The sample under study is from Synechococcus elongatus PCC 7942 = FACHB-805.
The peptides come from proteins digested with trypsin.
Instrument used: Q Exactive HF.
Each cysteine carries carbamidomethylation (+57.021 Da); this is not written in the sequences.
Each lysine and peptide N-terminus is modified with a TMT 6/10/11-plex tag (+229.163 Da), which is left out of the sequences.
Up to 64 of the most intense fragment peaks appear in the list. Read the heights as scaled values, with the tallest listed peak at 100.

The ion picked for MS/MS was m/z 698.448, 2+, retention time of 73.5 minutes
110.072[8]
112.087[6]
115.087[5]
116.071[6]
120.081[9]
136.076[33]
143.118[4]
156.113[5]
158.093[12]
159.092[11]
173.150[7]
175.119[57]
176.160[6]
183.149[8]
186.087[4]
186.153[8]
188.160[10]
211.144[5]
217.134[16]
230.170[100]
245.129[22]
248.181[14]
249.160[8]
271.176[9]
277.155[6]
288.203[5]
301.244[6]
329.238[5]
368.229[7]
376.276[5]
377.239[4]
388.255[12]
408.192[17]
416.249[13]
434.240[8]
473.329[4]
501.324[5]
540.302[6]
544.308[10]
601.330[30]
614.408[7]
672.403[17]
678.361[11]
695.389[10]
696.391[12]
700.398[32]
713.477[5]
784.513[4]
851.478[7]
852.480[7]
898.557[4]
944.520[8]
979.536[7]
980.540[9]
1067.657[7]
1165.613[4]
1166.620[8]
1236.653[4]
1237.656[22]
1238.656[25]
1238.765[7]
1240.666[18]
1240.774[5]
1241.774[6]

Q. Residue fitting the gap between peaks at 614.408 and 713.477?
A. With a residue mass of 99.068, valine (V) matches the gap of 99.069.

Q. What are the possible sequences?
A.
* VTALVANLPIR	99%

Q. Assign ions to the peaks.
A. 175.119: y1, 288.203: y2, 1067.657: y10, 329.238: b1, 501.324: b3, 614.408: b4, 713.477: b5, 784.513: b6, 898.557: b7, 158.093: y1-NH3, 271.176: y2-NH3, 368.229: y3-NH3, 301.244: a1, 473.329: a3, 112.087: Imm-R-NH3, 230.170: tag ion
Further peaks fit a co-eluting peptide: WQGVPFYLR/2 at m/z 697.89, with 544.308: b2, 601.330: b3, 695.389: y5, 700.398: b4, 851.478: y7, 944.520: b6, 979.536: y8